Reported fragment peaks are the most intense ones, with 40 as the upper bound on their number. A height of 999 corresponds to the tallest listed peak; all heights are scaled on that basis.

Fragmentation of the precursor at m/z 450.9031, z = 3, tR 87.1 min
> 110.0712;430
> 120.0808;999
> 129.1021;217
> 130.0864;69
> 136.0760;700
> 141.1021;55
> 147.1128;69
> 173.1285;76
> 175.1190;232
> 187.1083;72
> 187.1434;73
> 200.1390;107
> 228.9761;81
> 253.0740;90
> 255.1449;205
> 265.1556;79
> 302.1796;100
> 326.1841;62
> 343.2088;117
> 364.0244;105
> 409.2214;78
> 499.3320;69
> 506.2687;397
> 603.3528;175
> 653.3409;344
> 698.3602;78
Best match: KAHDFVFYAPR [confident, 99%]
Formula: C65H91N17O15; Theoretical neutral mass: 1349.6881 Da; Mass error: -0.4 ppm; Matched intensity: 72%; Cleavages seen: 5 of 10; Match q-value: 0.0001; Taxon: Caenorhabditis elegans; Measured neutral mass: 1349.687 Da
Annotation: y1 = 175.1190, y3 = 343.2088, y4 = 506.2687, y5 = 653.3409, b2 = 200.1390, b6 = 698.3602, y2-NH3 = 255.1449, y3-NH3 = 326.1841, immonium H = 110.0712, immonium F = 120.0808, immonium Y = 136.0760

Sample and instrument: Source species: Caenorhabditis elegans. The sample: material: whole animals, neuronal proteins labelled by TurboID; genotype: pkc-1(nj3) loss of function; pan-neuronal TurboID; time: young adult; extract: streptavidin-enriched proteins, total peptides. The protein sample was treated with trypsin for digestion. Precursors were fragmented using HCD; instrument: Q Exactive HF.